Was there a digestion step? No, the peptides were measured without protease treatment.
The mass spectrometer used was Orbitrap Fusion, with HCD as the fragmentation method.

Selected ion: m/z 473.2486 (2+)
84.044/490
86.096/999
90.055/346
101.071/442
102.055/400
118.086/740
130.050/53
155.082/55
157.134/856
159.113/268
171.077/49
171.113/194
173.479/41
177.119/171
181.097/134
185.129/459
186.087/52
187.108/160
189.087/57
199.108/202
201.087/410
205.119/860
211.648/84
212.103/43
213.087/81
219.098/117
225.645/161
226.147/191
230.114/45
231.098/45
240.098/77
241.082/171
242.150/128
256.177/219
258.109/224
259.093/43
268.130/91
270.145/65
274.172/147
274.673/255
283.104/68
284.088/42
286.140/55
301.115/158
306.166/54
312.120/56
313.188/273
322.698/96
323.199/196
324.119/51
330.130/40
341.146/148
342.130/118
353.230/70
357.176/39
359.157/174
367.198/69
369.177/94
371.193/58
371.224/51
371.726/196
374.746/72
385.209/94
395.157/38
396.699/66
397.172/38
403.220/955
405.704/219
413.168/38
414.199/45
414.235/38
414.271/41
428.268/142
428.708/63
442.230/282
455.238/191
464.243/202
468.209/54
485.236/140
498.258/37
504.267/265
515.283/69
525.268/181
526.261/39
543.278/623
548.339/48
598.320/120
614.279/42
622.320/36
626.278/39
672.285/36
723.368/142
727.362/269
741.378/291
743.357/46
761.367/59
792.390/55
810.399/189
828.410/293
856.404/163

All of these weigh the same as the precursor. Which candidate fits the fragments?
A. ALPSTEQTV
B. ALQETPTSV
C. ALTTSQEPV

Chosen: B (ALQETPTSV). Tally of matched b and y ions: 5 for A, 12 for B and 4 for C.

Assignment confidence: confident, 99%
Fragment matches:
84.044 E-H2O immonium
86.096 L/I immonium
101.071 Q immonium
102.055 E immonium
118.086 y1
157.134 a2
171.077 int. TS-H2O
171.113 int. TP-CO
181.097 int. TP-H2O
185.129 b2
187.108 y2-H2O
189.087 int. TS
199.108 int. TP
205.119 y2
213.087 int. ET-H2O
230.114 int. QE-CO
231.098 int. ET
240.098 int. QE-H2O
242.150 int. LQ
258.109 int. QE
268.130 int. PTS-H2O
286.140 int. PTS
306.166 y3
313.188 b3
341.146 int. QET-H2O
359.157 int. QET
371.193 int. LQE
385.209 y4-H2O
403.220 y4
414.235 a4
442.230 b4
464.243 precursor-H2O²⁺
504.267 y5
515.283 a5
525.268 b5-H2O
543.278 b5
622.320 b6-H2O
723.368 b7-H2O
741.378 b7
743.357 y7-H2O
761.367 y7
810.399 b8-H2O
828.410 b8